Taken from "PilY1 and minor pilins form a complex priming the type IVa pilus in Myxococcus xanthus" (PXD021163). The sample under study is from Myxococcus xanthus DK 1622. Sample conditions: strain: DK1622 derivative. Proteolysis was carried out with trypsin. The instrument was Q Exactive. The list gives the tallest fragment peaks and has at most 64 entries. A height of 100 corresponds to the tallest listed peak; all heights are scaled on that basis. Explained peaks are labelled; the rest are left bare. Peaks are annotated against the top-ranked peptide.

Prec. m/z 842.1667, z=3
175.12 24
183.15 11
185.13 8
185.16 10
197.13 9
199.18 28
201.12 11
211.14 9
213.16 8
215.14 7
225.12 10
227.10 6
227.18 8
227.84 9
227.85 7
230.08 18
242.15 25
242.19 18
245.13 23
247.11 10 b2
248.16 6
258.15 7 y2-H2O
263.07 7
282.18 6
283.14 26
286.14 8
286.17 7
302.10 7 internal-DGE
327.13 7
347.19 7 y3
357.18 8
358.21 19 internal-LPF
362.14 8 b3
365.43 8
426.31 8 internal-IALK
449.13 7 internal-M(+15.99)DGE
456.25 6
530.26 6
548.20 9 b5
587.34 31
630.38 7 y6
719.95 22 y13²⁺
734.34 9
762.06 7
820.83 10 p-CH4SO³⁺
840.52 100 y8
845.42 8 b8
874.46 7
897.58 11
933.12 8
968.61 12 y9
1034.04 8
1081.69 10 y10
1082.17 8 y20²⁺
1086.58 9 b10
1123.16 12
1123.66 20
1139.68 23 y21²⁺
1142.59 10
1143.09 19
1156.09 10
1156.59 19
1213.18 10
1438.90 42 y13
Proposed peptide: VM(+15.99)DGEIALKLPFLLKPLGLIAEK
How sure: high, 90%
Mass error: +1.3 ppm
Explained intensity: 39%
Cleavages seen: 10 of 22
Protein's organism: Myxococcus xanthus
Observed mass: 2523.478 Da
Residues the ladder does not order: V1-M2, G4-E5, I6-L8, K9-L10, P11-L13, P16-L17, G18-I20, A21-K23